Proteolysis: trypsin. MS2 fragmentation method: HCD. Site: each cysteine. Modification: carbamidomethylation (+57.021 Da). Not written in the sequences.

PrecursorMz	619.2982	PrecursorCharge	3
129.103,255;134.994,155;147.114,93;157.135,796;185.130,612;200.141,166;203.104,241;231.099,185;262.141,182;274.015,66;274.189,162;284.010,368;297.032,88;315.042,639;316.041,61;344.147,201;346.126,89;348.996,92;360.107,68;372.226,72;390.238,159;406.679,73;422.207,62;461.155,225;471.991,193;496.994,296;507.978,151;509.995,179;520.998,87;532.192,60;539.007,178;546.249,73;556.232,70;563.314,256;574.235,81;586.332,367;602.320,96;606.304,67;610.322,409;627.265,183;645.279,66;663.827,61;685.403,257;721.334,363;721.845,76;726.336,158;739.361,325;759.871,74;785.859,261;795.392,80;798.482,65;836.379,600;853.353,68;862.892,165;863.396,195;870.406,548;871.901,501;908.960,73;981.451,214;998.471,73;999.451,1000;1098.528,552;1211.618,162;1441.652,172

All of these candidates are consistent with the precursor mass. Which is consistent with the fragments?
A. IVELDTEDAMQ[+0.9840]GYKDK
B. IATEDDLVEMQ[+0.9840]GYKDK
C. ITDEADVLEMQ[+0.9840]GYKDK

Choose B, IATEDDLVEMQ[+0.9840]GYKDK. Count the b and y ions that match: 7 for A, 18 for B and 12 for C.

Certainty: 0.99
Annotated peaks:
129.103 → y1-H2O
147.114 → y1
157.135 → a2
185.130 → b2
203.104 → int. TE-CO
231.099 → int. TE
262.141 → y2
344.147 → int. DDL
346.126 → int. TED
360.107 → int. EDD
372.226 → y3-H2O
390.238 → y3
461.155 → int. TEDD
606.304 → y10++
610.322 → y5
627.265 → b6-H2O
645.279 → b6
663.827 → y11++
721.334 → y12++
739.361 → y6
785.859 → y13++
836.379 → y14++
862.892 → y15-H2O++
863.396 → y15-NH3++
870.406 → y7
871.901 → y15++
981.451 → y8-H2O
999.451 → y8
1098.528 → y9
1211.618 → y10
1441.652 → y12